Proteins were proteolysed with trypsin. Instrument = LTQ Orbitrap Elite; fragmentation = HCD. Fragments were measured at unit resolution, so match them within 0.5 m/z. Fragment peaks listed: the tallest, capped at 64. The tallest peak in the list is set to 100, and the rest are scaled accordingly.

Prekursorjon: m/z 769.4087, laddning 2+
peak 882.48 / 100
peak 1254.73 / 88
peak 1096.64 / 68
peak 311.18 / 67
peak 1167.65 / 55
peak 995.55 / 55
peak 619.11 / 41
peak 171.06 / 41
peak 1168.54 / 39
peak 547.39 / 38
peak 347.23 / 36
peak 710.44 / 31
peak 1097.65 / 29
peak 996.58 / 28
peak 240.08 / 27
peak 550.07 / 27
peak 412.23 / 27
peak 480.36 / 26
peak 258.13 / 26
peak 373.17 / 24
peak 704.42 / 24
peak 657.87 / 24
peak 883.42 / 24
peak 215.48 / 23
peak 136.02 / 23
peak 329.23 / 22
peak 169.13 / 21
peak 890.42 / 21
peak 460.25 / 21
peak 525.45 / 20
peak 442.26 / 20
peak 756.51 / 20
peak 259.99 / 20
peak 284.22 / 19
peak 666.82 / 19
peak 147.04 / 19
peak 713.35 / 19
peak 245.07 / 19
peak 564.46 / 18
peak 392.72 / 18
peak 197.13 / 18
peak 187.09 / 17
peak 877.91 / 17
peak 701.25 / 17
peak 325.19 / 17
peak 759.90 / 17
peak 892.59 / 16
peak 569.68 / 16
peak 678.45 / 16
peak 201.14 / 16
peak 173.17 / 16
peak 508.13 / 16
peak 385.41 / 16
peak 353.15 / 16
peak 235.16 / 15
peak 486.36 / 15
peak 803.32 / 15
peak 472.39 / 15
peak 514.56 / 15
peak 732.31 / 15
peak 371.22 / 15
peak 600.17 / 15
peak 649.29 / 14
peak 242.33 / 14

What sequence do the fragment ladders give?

Since the precursor at m/z 769.4087 has charge 2+, its neutral mass is 1536.803 Da.

With water plus a proton (19.018) as the starting point, the y ladder from the C-terminus reads:
y1 147.04: +128.02 = K/Q
y3 347.23: +200.19 = a mass that would fit A + E, or C + P, or L/I + S, or T + V
y4 460.25: +113.02 = L/I
y5 547.39: +87.14 = S
y6 710.44: +163.05 = Y
y8 882.48: +172.04 = a mass that would fit A + T, or D + G
y9 995.55: +113.07 = L/I
y10 1096.64: +101.09 = T
y11 1167.65: +71.01 = A
y12 1254.73: +87.08 = S
The last y ion falls 283.08 short of MH+, which corresponds to a mass that would fit P + W

b series from the N-terminal end, starting value H+ (1.007):
b2 171.06: +170.05 = a mass that would fit A + V, or G + L/I
b3 284.22: +113.16 = L/I
b4 371.22: +87.00 = S

What the steps support is (170.05 Da)LSATL(172.04 Da)YSL(200.19 Da)(K/Q); they leave the rest open. L stands for leucine or isoleucine, which have the same mass.

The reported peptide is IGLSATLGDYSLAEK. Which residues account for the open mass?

170.05: IG, 170.106 by calculation
172.04: GD, 172.048 by calculation
200.19: AE, 200.080 by calculation
The whole peptide comes to 1536.804 Da, against 1536.803 measured.

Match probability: 99%
Explained peaks:
  136.02 imm(Y)
  147.04 y1
  171.06 b2
  284.22 b3
  329.23 y3-H2O
  347.23 y3
  371.22 b4
  460.25 y4
  525.45 b6-H2O
  547.39 y5
  710.44 y6
  713.35 b8 or y14++
  882.48 y8
  883.42 y8 iso1
  995.55 y9
  996.58 y9 iso1
  1096.64 y10
  1097.65 y10 iso1
  1167.65 y11
  1168.54 y11 iso1
  1254.73 y12